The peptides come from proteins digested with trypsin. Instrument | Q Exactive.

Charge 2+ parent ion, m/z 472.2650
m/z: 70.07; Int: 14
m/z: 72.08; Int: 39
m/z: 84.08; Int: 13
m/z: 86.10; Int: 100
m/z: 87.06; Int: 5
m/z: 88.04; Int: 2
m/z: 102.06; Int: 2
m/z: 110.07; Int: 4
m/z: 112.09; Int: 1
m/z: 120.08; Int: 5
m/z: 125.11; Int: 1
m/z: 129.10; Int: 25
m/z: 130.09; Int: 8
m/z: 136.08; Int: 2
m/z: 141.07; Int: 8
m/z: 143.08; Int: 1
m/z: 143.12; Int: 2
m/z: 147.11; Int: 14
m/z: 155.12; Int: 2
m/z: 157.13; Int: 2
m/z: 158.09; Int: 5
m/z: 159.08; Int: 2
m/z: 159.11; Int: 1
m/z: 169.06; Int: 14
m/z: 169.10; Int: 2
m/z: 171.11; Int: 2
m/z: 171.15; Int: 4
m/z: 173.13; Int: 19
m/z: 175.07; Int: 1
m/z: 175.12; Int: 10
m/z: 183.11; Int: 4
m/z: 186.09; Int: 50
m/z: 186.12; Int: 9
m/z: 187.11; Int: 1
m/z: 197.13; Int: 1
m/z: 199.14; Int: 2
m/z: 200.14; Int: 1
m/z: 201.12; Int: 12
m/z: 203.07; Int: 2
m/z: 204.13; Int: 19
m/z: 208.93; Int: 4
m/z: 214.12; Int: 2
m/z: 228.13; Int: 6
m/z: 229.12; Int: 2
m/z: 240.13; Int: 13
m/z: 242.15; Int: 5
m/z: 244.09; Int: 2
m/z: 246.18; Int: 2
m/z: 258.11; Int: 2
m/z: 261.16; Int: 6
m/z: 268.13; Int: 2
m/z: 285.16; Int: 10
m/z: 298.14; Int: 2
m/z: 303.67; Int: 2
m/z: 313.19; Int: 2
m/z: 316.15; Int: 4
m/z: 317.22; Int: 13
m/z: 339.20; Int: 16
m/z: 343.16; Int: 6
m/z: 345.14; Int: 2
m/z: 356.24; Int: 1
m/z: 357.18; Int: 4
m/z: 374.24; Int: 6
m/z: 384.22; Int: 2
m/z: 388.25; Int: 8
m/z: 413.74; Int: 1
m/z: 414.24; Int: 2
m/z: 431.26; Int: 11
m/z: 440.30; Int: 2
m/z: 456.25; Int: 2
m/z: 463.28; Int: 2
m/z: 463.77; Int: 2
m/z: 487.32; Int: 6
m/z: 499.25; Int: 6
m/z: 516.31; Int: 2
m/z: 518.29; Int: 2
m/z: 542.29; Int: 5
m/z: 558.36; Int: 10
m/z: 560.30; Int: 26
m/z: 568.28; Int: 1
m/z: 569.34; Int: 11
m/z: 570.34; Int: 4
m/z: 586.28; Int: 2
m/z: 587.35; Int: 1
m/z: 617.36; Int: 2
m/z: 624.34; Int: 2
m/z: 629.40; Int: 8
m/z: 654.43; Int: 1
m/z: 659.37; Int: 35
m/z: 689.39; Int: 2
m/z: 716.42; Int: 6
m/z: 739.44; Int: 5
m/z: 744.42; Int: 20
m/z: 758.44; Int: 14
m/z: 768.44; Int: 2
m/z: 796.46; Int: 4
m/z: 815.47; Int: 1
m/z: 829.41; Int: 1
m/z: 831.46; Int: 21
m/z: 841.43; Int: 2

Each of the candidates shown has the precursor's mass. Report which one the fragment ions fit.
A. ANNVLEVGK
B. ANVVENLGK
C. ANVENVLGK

B: ANVVENLGK.

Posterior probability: 99%
Fragment assignments: {"147.11": "y1", "204.13": "y2", "317.22": "y3", "431.26": "y4", "560.30": "y5", "659.37": "y6", "758.44": "y7", "186.09": "b2", "285.16": "b3", "384.22": "b4", "129.10": "y1-H2O", "130.09": "y1-NH3", "186.12": "y2-H2O", "187.11": "y2-NH3", "414.24": "y4-NH3", "542.29": "y5-H2O", "169.06": "b2-NH3", "268.13": "b3-NH3", "158.09": "a2", "143.12": "internal LG-CO", "171.11": "internal LG", "171.15": "internal VV-CO", "199.14": "internal VV", "200.14": "internal NL-CO", "214.12": "internal NV", "228.13": "internal NL", "229.12": "internal VE", "244.09": "internal EN", "313.19": "internal NVV", "343.16": "internal VEN", "357.18": "internal ENL", "456.25": "internal VENL", "72.08": "imm(V)", "84.08": "imm(K-NH3)", "86.10": "imm(L/I)", "87.06": "imm(N)", "102.06": "imm(E)"}
Probable co-eluting peptide: LSDAAVAAVK, 2+, precursor 472.77. Ions: b2 201.12, y2 246.18, b3 316.15, y4 388.25, y5 487.32, y6 558.36, y7 629.40, y8 744.42, y9 831.46